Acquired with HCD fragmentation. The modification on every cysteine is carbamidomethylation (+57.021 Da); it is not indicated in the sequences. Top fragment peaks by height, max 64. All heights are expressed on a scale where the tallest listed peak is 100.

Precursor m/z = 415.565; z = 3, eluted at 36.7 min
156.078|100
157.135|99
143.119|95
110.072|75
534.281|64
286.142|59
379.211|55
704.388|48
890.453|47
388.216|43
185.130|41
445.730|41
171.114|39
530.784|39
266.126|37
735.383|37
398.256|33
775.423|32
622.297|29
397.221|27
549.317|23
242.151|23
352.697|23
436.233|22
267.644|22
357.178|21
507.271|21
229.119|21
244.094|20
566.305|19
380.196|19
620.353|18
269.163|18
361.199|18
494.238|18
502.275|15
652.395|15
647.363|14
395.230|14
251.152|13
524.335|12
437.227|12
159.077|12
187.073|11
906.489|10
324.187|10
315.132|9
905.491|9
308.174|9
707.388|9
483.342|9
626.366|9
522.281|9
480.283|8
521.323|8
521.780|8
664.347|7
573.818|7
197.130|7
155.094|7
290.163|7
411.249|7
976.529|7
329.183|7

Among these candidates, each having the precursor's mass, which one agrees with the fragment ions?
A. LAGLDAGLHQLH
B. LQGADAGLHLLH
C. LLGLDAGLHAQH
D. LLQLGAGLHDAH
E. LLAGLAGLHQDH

A

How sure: almost certain
Explained peaks:
156.078 → y1
269.163 → y2
397.221 → y3
534.281 → y4
267.644 → y4^2
647.363 → y5
324.187 → y5^2
704.388 → y6
352.697 → y6^2
775.423 → y7
388.216 → y7^2
890.453 → y8
445.730 → y8^2
502.275 → y9^2
530.784 → y10^2
566.305 → y11^2
185.130 → b2
242.151 → b3
976.529 → b10
251.152 → y2-18
379.211 → y3-18
380.196 → y3-17
521.780 → y10-18^2
157.135 → a2
143.119 → GL-28 internal
159.077 → DA-28 internal
171.114 → GL internal
187.073 → DA internal
229.119 → LD internal
244.094 → DAG internal
266.126 → HQ internal
286.142 → GLD internal
308.174 → GLH internal
357.178 → AGLD internal
436.233 → GLHQ internal
110.072 → immonium H
522.281 → y10-18^2 isotope